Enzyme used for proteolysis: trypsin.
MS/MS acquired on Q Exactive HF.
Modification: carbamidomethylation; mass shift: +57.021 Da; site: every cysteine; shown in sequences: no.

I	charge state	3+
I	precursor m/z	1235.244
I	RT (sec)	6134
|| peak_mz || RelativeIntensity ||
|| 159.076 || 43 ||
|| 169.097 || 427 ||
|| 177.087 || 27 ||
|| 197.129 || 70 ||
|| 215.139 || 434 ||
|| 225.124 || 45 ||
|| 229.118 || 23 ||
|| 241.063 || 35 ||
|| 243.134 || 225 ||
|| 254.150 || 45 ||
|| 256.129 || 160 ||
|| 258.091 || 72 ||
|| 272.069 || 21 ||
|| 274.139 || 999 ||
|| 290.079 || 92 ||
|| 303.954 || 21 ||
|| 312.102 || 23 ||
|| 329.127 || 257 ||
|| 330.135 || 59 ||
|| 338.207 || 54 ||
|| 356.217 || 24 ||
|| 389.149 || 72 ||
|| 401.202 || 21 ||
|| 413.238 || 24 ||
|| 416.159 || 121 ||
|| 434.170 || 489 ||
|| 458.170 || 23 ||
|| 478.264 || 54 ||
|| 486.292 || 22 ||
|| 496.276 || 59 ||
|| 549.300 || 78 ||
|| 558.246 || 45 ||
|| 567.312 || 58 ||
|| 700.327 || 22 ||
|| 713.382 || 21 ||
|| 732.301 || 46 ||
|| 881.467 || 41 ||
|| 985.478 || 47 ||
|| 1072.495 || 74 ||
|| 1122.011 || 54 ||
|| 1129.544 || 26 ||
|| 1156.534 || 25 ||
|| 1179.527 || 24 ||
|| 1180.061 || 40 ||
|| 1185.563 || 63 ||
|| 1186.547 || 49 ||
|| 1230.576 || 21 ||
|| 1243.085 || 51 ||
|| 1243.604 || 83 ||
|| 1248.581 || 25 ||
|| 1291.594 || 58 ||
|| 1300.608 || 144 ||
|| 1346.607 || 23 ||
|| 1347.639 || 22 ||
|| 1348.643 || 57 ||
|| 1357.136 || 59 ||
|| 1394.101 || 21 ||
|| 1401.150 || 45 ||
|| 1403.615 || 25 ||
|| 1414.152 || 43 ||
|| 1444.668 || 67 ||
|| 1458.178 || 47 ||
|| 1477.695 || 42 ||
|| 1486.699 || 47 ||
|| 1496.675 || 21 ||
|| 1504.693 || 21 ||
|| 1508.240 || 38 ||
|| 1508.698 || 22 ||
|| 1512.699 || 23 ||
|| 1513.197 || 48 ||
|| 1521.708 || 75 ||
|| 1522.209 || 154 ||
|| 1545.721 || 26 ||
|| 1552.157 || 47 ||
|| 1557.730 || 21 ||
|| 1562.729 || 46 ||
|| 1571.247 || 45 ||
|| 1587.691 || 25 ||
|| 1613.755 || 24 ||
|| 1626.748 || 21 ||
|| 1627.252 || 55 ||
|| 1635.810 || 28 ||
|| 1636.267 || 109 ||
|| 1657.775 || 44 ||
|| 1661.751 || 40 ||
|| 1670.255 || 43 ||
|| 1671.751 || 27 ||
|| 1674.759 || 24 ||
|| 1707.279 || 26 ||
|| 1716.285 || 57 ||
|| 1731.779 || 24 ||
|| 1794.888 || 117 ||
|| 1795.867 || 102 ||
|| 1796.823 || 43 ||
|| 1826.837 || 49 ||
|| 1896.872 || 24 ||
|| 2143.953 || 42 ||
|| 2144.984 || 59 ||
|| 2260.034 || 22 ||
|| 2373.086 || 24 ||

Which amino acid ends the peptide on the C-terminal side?
That is serine (S).

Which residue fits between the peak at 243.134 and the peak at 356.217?
The residue matching the gap of 113.083 is leucine or isoleucine (L/I), residue mass 113.084.

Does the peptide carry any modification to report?
Negative.

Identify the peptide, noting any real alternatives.
EILGTAQSVGCNVDGRHPHDIIDDINSGAVECPAS
Reliability: 0.99

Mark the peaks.
274.139: y3
434.170: y4
215.139: a2
169.097: internal PA
329.127: internal CPA
243.134: b2
256.129: y3-H2O
1522.209: b29(2+)+i
1300.608: b24(2+)
416.159: y4-H2O
290.079: internal EC
1521.708: b29(2+)
1072.495: b20(2+)
389.149: internal VEC
258.091: internal CP
1444.668: b14
1185.563: b22(2+)
1357.136: b25(2+)
496.276: b5-H2O
1291.594: b24-H2O(2+)
567.312: b6-H2O
1348.643: b25-NH3(2+)
1627.252: b31-NH3(2+)
1122.011: y21-NH3(2+)
338.207: b3-H2O
1243.085: b23(2+)
1513.197: b29-NH3(2+)
1562.729: b30-NH3(2+)
1571.247: b30(2+)
225.124: b2-H2O
1657.775: b16
1414.152: b26(2+)
159.076: y2-H2O
2143.953: b20
1477.695: b28-NH3(2+)
881.467: b9-H2O
177.087: y2
1707.279: b32-NH3(2+)
1674.759: y32(2+)
413.238: b4
1179.527: y22-NH3(2+)
356.217: b3
458.170: internal ECPA
1512.699: b29-H2O(2+)
229.118: internal DI
2260.034: y21
713.382: b7
272.069: internal EC-H2O
1230.576: b12
1626.748: b31-H2O(2+)
1394.101: y26-H2O(2+)

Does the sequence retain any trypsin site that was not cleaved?
1 altogether: after R16.

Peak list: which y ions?
y2, y3, y4, y21 and y32.